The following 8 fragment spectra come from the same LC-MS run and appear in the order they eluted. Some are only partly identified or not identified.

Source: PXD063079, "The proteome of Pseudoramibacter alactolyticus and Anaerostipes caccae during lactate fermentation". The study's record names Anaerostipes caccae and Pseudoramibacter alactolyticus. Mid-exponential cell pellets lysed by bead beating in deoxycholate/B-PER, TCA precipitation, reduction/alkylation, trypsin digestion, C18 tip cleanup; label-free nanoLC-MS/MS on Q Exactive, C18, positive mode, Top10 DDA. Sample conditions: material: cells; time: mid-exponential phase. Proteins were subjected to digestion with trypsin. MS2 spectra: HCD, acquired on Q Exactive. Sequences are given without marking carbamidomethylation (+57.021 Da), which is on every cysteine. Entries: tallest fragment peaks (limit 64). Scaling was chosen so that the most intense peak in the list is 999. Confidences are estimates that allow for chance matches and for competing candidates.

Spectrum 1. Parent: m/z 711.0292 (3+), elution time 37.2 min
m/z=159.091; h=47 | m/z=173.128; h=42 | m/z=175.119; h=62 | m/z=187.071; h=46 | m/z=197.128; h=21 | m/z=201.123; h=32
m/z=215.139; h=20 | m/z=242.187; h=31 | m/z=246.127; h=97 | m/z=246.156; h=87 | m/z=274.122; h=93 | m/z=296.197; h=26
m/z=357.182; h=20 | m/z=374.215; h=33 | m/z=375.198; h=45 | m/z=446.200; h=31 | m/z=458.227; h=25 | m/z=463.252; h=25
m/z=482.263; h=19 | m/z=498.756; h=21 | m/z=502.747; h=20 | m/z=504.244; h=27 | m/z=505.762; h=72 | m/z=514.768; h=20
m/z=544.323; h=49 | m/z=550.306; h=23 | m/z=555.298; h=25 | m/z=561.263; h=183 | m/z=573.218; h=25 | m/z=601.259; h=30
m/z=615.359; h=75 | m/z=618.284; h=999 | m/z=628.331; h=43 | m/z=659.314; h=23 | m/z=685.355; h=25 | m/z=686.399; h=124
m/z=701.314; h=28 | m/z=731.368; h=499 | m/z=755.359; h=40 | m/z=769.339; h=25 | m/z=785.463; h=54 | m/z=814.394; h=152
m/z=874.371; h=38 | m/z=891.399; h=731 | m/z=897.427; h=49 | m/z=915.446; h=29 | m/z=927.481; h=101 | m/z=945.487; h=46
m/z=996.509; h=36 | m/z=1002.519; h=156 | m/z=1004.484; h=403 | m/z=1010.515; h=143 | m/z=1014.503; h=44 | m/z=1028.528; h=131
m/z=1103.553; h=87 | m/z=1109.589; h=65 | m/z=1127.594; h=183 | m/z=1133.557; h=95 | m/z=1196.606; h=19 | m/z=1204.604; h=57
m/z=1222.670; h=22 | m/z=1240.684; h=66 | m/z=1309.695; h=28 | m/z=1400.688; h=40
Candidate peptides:
- LKEAGEGEITVLCIGGEEAR (confident)
What each peak is: {"int TV-CO": 173.128, "y1": 175.119, "int GE": 187.071, "int IT-H2O": 197.128, "int TV": 201.123, "int IT": 215.139, "b2": 242.187, "int LC-CO": 246.127, "y2": 246.156, "int LC": 274.122, "y3": 375.198, "y8++": 446.200, "b5-NH3": 482.263, "y9++": 502.747, "y4": 504.244, "b10-H2O++": 505.762, "b10++": 514.768, "b11-H2O++": 555.298, "y5": 561.263, "y6-NH3": 601.259, "y6": 618.284, "b6": 628.331, "b7": 685.355, "y7": 731.368, "b8": 814.394, "y8-NH3": 874.371, "y8": 891.399, "b9": 927.481, "y9": 1004.484, "b10-H2O": 1010.515, "b10": 1028.528, "y10": 1103.553, "b11-H2O": 1109.589, "b11": 1127.594, "y11": 1204.604, "b12-H2O": 1222.670, "b12": 1240.684}

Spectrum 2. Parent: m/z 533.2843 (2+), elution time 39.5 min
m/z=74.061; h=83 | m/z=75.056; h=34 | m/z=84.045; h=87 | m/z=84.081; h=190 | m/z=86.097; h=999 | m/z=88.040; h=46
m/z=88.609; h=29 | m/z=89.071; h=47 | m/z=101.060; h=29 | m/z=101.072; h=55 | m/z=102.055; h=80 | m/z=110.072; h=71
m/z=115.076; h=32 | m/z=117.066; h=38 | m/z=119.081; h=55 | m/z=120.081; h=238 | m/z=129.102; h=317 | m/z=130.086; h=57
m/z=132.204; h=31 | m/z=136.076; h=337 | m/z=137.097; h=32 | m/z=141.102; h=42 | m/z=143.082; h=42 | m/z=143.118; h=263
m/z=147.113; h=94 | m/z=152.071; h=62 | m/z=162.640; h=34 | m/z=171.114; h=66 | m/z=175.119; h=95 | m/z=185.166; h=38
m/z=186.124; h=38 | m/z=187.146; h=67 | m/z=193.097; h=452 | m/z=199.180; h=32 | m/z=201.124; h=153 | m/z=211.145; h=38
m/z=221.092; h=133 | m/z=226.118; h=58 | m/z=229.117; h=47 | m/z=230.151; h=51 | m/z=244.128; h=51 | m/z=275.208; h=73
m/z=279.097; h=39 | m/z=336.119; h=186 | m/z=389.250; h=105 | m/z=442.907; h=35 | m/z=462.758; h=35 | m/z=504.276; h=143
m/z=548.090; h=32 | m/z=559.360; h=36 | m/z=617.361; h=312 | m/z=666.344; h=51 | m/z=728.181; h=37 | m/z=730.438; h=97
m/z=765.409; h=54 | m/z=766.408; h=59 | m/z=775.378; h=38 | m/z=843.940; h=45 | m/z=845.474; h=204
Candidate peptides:
- GYDIIDLTR (confident)
What each peak is: {"immonium T": 74.061, "immonium L/I": 86.097, "immonium D": 88.040, "immonium Y": 136.076, "y1": 175.119, "a2": 193.097, "int DI-CO": 201.124, "b2": 221.092, "int DI": 229.117, "y4-NH3++": 244.128, "int YD": 279.097, "b3": 336.119, "y3": 389.250, "y4": 504.276, "y5": 617.361, "y6": 730.438, "y7": 845.474}

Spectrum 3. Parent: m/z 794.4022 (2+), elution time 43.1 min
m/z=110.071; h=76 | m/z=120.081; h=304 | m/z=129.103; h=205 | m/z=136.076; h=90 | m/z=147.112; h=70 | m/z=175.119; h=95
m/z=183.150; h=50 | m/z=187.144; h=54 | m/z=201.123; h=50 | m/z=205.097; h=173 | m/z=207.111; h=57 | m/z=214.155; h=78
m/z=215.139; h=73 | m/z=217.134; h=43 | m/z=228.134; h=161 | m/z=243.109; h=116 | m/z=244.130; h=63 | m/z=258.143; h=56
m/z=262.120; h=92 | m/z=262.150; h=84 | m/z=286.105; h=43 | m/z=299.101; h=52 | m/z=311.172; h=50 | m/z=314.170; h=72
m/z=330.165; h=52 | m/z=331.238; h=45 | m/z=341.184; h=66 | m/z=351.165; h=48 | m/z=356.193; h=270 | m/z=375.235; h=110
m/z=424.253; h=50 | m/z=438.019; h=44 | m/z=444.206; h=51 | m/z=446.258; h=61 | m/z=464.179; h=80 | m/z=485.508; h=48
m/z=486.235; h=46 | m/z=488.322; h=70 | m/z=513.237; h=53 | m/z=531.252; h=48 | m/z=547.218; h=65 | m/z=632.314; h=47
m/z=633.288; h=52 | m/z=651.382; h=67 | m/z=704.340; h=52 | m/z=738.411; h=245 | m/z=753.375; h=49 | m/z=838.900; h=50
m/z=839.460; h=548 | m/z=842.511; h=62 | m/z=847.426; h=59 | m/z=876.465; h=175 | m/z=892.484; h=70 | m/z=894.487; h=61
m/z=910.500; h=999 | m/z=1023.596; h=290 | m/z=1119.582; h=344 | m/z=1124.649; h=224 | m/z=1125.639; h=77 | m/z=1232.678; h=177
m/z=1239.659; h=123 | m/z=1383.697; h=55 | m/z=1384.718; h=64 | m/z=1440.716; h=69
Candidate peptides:
- FGGSDTLATSYILSR (fairly confident)
What each peak is: {"immonium F": 120.081, "immonium Y": 136.076, "y1": 175.119, "int TL-CO": 187.144, "int LS": 201.123, "b2": 205.097, "int TL": 215.139, "b3": 262.120, "y2": 262.150, "int DTL": 330.165, "y3": 375.235, "b5": 464.179, "y4": 488.322, "b6-H2O": 547.218, "y5": 651.382, "y6": 738.411, "y7": 839.460, "y8-H2O": 892.484, "y8": 910.500, "y9": 1023.596, "y10": 1124.649, "y11": 1239.659, "y13": 1383.697, "y14": 1440.716}

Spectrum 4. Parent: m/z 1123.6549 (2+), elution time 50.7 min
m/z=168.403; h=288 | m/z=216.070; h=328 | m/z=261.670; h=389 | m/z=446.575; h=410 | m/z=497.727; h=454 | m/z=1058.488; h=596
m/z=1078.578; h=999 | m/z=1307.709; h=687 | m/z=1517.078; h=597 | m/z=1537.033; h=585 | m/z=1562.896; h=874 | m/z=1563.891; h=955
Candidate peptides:
- SLGILTVGVVTKPFTFEGKPR (tentative)
What each peak is: {"y9": 1078.578, "y11": 1307.709, "y14": 1562.896, "y14 isotope": 1563.891}

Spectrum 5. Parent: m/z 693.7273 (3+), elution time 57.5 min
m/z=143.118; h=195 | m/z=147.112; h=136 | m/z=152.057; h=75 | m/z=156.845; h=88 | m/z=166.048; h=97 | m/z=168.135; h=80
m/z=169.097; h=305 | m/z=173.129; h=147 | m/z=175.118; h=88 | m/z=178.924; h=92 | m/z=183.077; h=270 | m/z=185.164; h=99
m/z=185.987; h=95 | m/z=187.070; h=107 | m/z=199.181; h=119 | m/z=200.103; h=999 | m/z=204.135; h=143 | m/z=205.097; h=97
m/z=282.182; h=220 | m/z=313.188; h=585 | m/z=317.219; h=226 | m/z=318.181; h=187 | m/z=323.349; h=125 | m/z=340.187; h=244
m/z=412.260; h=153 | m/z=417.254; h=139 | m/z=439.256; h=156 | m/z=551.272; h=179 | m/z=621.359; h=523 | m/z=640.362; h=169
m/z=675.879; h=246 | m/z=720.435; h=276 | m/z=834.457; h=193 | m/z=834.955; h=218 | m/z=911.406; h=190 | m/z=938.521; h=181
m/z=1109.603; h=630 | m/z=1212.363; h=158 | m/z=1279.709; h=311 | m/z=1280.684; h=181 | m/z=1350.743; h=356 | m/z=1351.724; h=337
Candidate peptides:
- AQLVFGIAGIGNEHLELLGK (confident)
What each peak is: {"y1": 147.112, "b2-NH3": 183.077, "b2": 200.103, "y2": 204.135, "int FG": 205.097, "b3": 313.188, "y3": 317.219, "int FGI": 318.181, "b4": 412.260, "int LVFG": 417.254, "y12++": 640.362, "y13++": 675.879, "y16++": 834.457, "y16++ isotope": 834.955, "y8": 938.521, "y10": 1109.603, "y12": 1279.709, "y13": 1350.743}

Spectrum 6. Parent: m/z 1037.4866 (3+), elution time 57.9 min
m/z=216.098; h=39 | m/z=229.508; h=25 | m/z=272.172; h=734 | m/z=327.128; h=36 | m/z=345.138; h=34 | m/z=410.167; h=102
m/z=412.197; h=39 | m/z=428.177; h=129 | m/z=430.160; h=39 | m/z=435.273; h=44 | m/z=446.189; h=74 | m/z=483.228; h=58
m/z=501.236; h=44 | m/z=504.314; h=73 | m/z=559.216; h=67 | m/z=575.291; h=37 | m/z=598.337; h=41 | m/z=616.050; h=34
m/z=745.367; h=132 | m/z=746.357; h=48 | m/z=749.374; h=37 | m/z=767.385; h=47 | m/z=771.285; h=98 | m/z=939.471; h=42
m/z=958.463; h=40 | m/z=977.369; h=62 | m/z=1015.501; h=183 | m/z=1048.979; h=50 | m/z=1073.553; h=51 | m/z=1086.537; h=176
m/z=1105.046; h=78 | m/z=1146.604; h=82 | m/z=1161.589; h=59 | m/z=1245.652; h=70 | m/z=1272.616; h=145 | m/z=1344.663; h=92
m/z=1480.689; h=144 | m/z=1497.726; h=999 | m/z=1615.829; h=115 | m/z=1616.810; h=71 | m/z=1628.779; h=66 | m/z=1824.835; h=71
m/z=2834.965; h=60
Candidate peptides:
- ETEDGQEILAM[Oxidation]DFPCLVTATKPNFDPR (fairly confident)
What each peak is: {"y2": 272.172, "int EDGQ": 430.160, "y6": 745.367, "b7-H2O": 771.285, "y16++": 939.471, "y19++": 1105.046, "y10": 1146.604, "y20++": 1161.589, "y11": 1245.652, "y14": 1615.829}

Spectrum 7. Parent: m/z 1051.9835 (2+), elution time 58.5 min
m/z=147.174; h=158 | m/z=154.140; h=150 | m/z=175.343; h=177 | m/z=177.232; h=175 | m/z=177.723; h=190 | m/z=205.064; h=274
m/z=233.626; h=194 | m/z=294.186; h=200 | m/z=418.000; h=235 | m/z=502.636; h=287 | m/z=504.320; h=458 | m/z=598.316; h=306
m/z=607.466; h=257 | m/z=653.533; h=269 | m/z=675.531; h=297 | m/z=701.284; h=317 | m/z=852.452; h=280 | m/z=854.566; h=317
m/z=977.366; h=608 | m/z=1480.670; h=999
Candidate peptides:
- M[Oxidation]GAFTVPGDGCIDFDPIFK (tentative)
What each peak is: {"b2": 205.064, "y2": 294.186, "y4": 504.320, "y13": 1480.670}

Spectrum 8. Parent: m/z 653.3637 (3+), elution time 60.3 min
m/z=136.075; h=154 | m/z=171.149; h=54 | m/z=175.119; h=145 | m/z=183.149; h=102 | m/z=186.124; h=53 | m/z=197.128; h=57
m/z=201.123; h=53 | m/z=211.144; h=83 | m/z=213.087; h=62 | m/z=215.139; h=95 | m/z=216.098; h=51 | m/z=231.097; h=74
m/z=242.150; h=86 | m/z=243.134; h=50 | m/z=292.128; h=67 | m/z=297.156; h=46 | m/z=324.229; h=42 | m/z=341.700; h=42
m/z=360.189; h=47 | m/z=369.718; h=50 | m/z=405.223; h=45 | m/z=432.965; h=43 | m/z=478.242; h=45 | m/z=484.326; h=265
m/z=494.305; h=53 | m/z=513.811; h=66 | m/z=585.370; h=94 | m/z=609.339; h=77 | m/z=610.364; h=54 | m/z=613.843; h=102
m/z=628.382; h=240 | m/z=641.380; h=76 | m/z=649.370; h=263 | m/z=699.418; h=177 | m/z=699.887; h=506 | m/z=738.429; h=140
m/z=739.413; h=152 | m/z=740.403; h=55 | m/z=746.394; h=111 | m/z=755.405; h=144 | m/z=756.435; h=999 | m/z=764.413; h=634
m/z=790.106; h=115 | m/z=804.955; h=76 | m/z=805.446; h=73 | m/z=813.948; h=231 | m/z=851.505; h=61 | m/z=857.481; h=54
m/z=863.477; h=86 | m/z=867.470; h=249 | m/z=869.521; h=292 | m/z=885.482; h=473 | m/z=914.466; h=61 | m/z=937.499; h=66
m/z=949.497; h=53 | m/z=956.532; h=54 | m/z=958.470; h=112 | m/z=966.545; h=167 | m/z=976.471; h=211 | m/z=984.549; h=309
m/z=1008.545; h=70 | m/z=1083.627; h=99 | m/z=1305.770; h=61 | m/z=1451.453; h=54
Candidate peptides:
- AGIYQNVTELIGNTPLVR (confident)
What each peak is: {"immonium Y": 136.075, "y1": 175.119, "b3": 242.150, "y6-NH3++": 341.700, "y7-H2O++": 369.718, "y4": 484.326, "y5": 585.370, "y6": 699.418, "y7-H2O": 738.429, "y7-NH3": 739.413, "y7": 756.435, "y8-H2O": 851.505, "y8": 869.521, "b9-H2O": 958.470, "b9": 976.471}